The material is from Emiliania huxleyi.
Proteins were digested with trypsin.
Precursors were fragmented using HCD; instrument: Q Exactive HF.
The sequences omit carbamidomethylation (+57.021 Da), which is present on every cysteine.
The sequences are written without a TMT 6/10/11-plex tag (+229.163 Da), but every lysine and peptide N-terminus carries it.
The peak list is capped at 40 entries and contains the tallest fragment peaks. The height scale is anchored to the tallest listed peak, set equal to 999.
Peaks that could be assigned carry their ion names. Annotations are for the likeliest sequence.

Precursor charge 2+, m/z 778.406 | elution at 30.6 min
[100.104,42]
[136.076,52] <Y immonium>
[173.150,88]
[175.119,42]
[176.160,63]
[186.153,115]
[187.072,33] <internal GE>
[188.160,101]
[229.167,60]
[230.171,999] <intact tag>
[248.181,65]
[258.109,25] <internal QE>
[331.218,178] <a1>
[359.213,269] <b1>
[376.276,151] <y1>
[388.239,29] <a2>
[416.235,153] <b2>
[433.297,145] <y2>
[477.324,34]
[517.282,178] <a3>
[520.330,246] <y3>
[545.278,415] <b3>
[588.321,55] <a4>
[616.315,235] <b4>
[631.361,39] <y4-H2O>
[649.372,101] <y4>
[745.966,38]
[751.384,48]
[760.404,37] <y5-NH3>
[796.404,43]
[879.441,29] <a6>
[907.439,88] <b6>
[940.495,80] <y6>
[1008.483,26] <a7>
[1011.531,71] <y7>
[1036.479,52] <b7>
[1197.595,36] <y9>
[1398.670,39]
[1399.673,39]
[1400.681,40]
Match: EGEAYQESGK
Match confidence: very high, 99%
Next best: n/a
Molecular formula: C61[13C]8H108N14[15N]2O24
Matched intensity: 81%
Backbone bonds with an ion: 8 of 9
Neutral mass: 1554.797 Da